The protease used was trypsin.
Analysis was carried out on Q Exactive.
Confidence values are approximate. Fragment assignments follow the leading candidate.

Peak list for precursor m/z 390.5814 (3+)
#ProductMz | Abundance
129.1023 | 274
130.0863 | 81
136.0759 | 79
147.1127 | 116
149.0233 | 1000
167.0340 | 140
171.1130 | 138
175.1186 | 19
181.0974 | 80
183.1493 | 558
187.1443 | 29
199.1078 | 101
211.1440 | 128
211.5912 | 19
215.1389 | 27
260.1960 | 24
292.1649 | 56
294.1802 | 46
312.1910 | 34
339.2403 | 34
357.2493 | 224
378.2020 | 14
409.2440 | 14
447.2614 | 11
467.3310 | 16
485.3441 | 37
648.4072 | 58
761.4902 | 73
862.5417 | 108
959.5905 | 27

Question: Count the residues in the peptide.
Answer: 10 amino acid residues.

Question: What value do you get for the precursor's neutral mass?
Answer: Neutral mass: 1168.722 Da; formula: (m/z − 1.00728) × 3.

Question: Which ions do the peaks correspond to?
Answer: 147.1127: y1 | 260.1960: y2 | 357.2493: y3 | 485.3441: y4 | 648.4072: y5 | 761.4902: y6 | 862.5417: y7 | 959.5905: y8 | 211.1440: b2 | 409.2440: b4 | 129.1023: y1-H2O | 130.0863: y1-NH3 | 339.2403: y3-H2O | 467.3310: y4-H2O | 447.2614: b8-NH3++ | 183.1493: a2 | 171.1130: int PT-CO | 181.0974: int PT-H2O | 187.1443: int TL-CO | 199.1078: int PT | 215.1389: int TL | 292.1649: int YK | 294.1802: int IPT-H2O | 312.1910: int IPT | 378.2020: int TLY | 136.0759: imm. Y

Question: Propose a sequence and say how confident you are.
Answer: PIPTLYKPLK, secure

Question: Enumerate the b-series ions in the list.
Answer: b2 and b4.